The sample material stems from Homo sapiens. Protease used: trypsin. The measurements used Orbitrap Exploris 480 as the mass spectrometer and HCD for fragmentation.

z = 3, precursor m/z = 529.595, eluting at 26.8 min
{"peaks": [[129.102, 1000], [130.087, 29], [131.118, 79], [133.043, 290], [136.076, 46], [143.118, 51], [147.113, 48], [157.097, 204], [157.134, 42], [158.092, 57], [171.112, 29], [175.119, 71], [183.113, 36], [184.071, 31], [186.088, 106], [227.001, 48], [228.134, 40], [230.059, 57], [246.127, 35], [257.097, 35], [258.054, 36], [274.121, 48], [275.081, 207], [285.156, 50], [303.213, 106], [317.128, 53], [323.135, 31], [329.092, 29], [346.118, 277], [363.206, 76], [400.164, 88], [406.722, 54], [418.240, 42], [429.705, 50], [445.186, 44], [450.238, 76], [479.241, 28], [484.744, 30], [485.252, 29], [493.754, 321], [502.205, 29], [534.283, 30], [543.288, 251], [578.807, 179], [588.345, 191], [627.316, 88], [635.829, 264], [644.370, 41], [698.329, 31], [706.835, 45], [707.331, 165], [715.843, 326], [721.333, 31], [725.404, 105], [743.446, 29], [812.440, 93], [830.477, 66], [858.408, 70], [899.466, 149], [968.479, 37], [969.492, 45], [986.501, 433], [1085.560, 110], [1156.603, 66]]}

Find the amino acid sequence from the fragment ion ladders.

The precursor's neutral mass is 1585.763 Da, given m/z 529.595 and charge 3+.

y ions in order from the C-terminus, measured from water plus a proton (19.018):
y1 147.113: +128.095 = K
y2 303.213: +156.100 = R
y3 418.240: +115.027 = D
y5 588.345: +170.105 = a gap consistent with A + V, or G + L/I
y6 725.404: +137.059 = H
y7 812.440: +87.036 = S
y8 899.466: +87.026 = S
y9 986.501: +87.035 = S
y10 1085.560: +99.059 = V
y11 1156.603: +71.043 = A
Subtracting the last y ion from MH+: 430.17 = a gap, not read here

The b-ion series, read from the N-terminus, with a start of 1.007 (one proton):
b? 157.097: +156.090 = a gap consistent with R, or G + V
b? 317.128: +160.031 = C(+57.02)
b? 502.205: +185.077 = a gap consistent with A + N, or G + Q

Between the cleavages of b 317.128 and y 1156.603, by the precursor mass: 114.05 = N

These singly charged ions give only part of the sequence: [156.090 Da]C(cam)NAVSSSH[170.105 Da]DRK.

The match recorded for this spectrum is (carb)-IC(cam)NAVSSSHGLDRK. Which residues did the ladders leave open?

- (carb)-I: calculated 156.090, observed 156.090
- GL: calculated 170.106, observed 170.105
Whole peptide: calculated 1585.763 Da, measured 1585.763.

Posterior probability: 0.85
Interpreted peaks: 129.102 (a(1)), 986.501 (y(9)), 715.843 (y(13)^2), 493.754 (y(9)^2), 133.043 (imm. C(cam)), 346.118 (internal-C(cam)NA), 635.829 (y(12)^2), 543.288 (y(10)^2), 275.081 (internal-C(cam)N), 157.097 (b(1)), 588.345 (y(5)), 578.807 (y(11)^2), 707.331 (y(13)-NH3^2), 899.466 (y(8)), 1085.560 (y(10)), 303.213 (y(2)), 186.088 (internal-NA), 725.404 (y(6)), 812.440 (y(7)), 627.316 (y(12)-NH3^2), 450.238 (y(8)^2), 363.206 (y(6)^2), 1156.603 (y(11)), 158.092 (internal-NA-CO), 406.722 (y(7)^2), 317.128 (b(2)), 143.118 (internal-AV-CO), 285.156 (internal-NAV), 147.113 (y(1)), 706.835 (y(13)-H2O^2), 445.186 (internal-C(cam)NAV), 418.240 (y(3)), 484.744 (y(9)-H2O^2), 534.283 (y(10)-H2O^2), 171.112 (internal-AV), 502.205 (b(4)), 130.087 (y(1)-NH3)